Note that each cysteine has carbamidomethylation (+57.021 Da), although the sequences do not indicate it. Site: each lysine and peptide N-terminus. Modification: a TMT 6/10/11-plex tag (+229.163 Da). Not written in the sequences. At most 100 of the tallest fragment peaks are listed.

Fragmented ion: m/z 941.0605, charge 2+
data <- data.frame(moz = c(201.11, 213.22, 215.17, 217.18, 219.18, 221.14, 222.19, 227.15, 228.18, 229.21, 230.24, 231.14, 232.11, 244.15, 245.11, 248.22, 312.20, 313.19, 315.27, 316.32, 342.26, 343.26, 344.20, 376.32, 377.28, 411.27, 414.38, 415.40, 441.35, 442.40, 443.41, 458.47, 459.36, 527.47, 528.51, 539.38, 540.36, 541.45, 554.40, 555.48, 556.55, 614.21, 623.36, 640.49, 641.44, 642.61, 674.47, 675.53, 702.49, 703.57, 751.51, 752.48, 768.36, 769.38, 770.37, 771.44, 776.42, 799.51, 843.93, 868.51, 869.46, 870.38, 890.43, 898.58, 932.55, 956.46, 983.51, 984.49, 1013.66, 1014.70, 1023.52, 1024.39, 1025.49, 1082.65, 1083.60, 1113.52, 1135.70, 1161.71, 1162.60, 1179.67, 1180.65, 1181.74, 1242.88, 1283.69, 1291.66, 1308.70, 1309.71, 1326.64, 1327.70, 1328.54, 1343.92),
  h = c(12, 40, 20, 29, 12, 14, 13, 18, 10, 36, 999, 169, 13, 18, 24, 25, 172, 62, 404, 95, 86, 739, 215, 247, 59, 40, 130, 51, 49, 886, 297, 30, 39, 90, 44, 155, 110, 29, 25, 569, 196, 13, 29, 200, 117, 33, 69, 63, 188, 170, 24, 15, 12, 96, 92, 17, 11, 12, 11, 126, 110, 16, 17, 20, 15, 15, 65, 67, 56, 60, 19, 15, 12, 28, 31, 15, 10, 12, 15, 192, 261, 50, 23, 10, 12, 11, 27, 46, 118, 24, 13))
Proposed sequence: IVIFPVDVETYK (very high, 99%)
Molecular formula: C85[13C]8H147N15[15N]2O23 | Calculated mass: 1880.1065 Da | Error: -0.0 ppm | Cleavages seen: 11 of 11 | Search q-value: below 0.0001 | Organism: Mus musculus | Measured neutral mass: 1880.106 Da | Order taken from the database: none
What each peak is:
376.32 → y1
539.38 → y2
640.49 → y3
769.38 → y4
868.51 → y5
983.51 → y6
1082.65 → y7
1179.67 → y8
1326.64 → y9
343.26 → b1
442.40 → b2
555.48 → b3
702.49 → b4
898.58 → b6
1013.66 → b7
623.36 → y3-NH3
751.51 → y4-H2O
1309.71 → y9-NH3
315.27 → a1
414.38 → a2
527.47 → a3
674.47 → a4
377.28 → y1 isotope
443.41 → b2 isotope
556.55 → b3 isotope

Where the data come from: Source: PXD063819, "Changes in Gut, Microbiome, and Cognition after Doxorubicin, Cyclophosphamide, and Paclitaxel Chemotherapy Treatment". The sample material stems from Mus musculus. For digestion, trypsin was used. Note that the instrument was Orbitrap Eclipse. Fragment masses are of low resolution, good to about 0.5 m/z.